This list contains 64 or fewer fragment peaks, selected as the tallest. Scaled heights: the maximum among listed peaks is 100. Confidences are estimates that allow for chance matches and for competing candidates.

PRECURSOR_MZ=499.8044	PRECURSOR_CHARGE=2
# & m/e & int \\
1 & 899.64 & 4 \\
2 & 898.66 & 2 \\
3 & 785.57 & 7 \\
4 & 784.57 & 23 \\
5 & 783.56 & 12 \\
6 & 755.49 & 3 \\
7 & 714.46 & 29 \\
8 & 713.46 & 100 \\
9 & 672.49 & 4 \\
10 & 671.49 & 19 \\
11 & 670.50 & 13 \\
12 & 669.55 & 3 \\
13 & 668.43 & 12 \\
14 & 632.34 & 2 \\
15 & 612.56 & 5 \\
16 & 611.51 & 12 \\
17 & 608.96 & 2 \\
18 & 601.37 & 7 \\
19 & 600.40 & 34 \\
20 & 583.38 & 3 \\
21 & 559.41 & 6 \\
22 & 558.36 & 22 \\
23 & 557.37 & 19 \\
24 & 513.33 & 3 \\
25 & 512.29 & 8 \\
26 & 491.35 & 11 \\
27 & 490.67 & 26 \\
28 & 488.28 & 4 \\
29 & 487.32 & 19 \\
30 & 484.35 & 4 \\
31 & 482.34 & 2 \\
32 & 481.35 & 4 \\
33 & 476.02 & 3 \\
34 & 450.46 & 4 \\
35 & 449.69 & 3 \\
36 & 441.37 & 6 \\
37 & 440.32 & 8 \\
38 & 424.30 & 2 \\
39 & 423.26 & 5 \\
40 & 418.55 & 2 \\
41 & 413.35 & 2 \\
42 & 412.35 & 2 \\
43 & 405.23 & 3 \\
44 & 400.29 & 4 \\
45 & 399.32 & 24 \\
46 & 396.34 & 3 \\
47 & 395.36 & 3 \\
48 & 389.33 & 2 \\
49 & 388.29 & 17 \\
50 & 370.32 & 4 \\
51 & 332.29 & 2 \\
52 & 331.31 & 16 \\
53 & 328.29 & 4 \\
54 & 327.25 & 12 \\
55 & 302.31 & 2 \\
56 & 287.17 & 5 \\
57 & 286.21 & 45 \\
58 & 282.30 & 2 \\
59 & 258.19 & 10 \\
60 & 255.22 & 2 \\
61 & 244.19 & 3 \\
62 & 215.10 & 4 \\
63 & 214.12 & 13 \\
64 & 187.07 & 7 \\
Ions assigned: 244.19 -> y2, 258.19 -> a2, 286.21 -> b2, 331.31 -> y3, 370.32 -> y4-H2O, 388.29 -> y4, 389.33 -> y4 13C, 399.32 -> b3, 400.29 -> b3 13C, 450.46 -> y8²⁺, 484.35 -> a4, 487.32 -> y5, 488.28 -> y5 13C, 490.67 -> p-H2O²⁺, 512.29 -> b4, 513.33 -> b4 13C, 600.40 -> y6, 601.37 -> y6 13C, 611.51 -> b5, 612.56 -> b5 13C, 668.43 -> b6, 669.55 -> b6 13C, 713.46 -> y7, 714.46 -> y7 13C, 755.49 -> b7, 899.64 -> y8
Call: VWLLVGSPK
Certainty: almost certain
Precursor error: -1.8 ppm

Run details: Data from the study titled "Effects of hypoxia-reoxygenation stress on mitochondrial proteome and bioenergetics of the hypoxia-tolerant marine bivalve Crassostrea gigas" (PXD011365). Sample species: Magallana gigas. Recorded for this sample: material: gill mitochondria; extract: phosphoprotein-enriched mitochondrial proteins. Protein digestion was performed with trypsin. Fragment masses are of low resolution, good to about 0.5 m/z.